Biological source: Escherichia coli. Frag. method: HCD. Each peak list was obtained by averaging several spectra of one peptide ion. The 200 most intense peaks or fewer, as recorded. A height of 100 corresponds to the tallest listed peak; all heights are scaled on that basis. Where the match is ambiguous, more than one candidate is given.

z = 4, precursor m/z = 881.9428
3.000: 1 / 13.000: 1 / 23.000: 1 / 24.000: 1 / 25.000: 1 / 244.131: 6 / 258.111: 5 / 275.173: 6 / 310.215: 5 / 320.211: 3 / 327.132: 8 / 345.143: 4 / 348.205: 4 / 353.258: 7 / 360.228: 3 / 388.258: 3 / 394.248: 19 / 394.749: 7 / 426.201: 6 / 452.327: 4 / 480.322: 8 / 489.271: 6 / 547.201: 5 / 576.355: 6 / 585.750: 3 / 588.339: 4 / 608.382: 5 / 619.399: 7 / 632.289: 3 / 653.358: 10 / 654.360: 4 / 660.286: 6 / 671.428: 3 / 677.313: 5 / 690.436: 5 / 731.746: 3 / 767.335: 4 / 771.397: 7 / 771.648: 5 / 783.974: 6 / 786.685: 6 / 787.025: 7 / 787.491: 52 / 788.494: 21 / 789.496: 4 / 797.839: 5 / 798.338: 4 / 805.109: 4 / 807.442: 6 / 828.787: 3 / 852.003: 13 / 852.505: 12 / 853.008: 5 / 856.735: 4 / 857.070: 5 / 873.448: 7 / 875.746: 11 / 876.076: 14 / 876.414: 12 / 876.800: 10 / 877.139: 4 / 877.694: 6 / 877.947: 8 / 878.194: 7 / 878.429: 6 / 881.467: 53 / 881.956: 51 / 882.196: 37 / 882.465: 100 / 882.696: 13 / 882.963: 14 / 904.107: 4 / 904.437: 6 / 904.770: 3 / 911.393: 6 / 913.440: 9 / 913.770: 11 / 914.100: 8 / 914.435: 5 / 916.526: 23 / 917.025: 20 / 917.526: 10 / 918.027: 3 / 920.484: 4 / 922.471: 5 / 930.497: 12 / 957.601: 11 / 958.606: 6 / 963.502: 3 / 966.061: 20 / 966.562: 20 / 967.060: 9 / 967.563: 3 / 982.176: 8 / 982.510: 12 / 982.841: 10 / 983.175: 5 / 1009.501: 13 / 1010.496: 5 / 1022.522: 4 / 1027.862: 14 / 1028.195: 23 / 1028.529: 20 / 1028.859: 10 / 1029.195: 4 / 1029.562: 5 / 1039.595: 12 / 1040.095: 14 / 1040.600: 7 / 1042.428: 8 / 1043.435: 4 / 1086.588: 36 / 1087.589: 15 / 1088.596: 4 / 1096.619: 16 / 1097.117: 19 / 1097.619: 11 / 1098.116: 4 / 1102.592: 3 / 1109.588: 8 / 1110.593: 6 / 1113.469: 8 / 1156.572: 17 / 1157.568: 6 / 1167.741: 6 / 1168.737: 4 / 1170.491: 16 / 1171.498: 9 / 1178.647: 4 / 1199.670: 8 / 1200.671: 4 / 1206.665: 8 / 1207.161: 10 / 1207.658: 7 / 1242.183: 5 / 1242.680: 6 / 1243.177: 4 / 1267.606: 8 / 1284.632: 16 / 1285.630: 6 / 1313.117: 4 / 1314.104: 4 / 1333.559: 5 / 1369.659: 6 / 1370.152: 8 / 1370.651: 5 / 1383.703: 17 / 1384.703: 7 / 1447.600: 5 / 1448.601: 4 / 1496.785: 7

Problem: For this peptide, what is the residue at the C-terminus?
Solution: Arginine, R.

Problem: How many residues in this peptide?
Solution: It has 33 residues.

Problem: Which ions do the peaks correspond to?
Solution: 619.40 y5, 690.44 y6 +A, 787.49 y7 +P, 394.25 y7(2+), 957.60 y9 +GI, 1167.74 y11 +PL, 852.00 y15(2+), 916.53 y16(2+) +E, 966.06 y17(2+) +V, 1039.60 y18(2+) +F, 1096.62 y19(2+) +N, 1206.67 y21(2+) +GY, 1242.18 y22(2+) +A, 982.18 y27(3+), 1027.86 y28(3+) +H, 258.11 b3 +DAA, 345.14 b4 +S, 767.34 b8, 911.39 b10 +SG, 1042.43 b11 +M, 1113.47 b12 +A, 1170.49 b13 +G, 585.75 b13(2+), 1333.56 b14 +Y, 1447.60 b15 +N, 797.84 b16(2+) +F, 786.69 b22(3+), 856.74 b24(3+) +PL, 1313.12 b25(2+) +G, 875.75 b25(3+), 1369.66 b26(2+) +I, 913.44 b26(3+), 327.13 b4-H2O, 426.20 b5-H2O, 877.69 p-NH3(4+), 881.96 p(4+), 394.75 y7(2+)+i, 787.03 b22(3+)+i, 788.49 y7+i, 789.50 y7+2i, 798.34 b16(2+)+i, 852.51 y15(2+)+i, 853.01 y15(2+)+2i, 857.07 b24(3+)+i, 876.08 b25(3+)+i, 876.41 b25(3+)+2i, 877.95 p-NH3(4+)+i, 878.19 p-NH3(4+)+2i, 882.20 p(4+)+i, 913.77 b26(3+)+i, 914.10 b26(3+)+2i, 914.44 b26(3+)+3i, 917.03 y16(2+)+i, 917.53 y16(2+)+2i, 918.03 y16(2+)+3i, 958.61 y9+i, 966.56 y17(2+)+i, 967.06 y17(2+)+2i, 967.56 y17(2+)+3i, 982.51 y27(3+)+i, 982.84 y27(3+)+2i, 983.18 y27(3+)+3i, 1028.20 y28(3+)+i, 1028.53 y28(3+)+2i, 1028.86 y28(3+)+3i, 1040.10 y18(2+)+i, 1040.60 y18(2+)+2i, 1043.44 b11+i, 1097.12 y19(2+)+i, 1097.62 y19(2+)+2i, 1098.12 y19(2+)+3i, 1168.74 y11+i, 1171.50 b13+i, 1207.16 y21(2+)+i, 1207.66 y21(2+)+2i, 1242.68 y22(2+)+i, 1243.18 y22(2+)+2i, 1370.15 b26(2+)+i, 1370.65 b26(2+)+2i, 1448.60 b15+i

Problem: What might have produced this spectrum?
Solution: DAASVHGESGMAGYNFVEHNRQPLGIPAFLAIR - almost certain